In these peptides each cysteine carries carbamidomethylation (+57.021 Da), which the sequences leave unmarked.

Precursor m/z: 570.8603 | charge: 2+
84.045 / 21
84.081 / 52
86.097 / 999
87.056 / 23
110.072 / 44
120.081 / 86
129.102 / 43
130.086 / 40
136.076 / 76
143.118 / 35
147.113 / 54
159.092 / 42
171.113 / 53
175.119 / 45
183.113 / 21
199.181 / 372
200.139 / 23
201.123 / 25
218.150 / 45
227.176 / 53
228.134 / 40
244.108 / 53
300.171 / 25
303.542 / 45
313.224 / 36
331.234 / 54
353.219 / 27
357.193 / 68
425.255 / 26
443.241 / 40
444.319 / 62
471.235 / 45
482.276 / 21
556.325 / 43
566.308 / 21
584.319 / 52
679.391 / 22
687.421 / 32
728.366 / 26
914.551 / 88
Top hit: IIGGIGWLLAK
Estimated confidence: secure, 99%
Alternative assignments: -
Modified residues: none | Mass error: -0.5 ppm | Intensity explained: 78% | Bond coverage: 6 of 10 | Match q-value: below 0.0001
Labelled peaks:
mz,ion
84.081,immonium K-NH3
86.097,immonium L/I
129.102,y1-H2O
130.086,y1-NH3
143.118,int IG-CO
147.113,y1
159.092,immonium W
171.113,int IG
199.181,a2
200.139,y2-H2O
201.123,y2-NH3
218.150,y2
227.176,b2
228.134,int IGG
244.108,int GW
300.171,int WL
313.224,y3-H2O
331.234,y3
357.193,int IGW
444.319,y4
679.391,b7-H2O
687.421,y6
914.551,y9

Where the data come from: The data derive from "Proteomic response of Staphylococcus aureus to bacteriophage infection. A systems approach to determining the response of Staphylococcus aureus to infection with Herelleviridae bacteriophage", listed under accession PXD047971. The sample was obtained from Staphylococcus aureus. The sample: strain: SA191REV (sequence type 239); material: cells; medium: LB. The enzyme used for digestion was trypsin. Analysis was carried out on Q Exactive HF.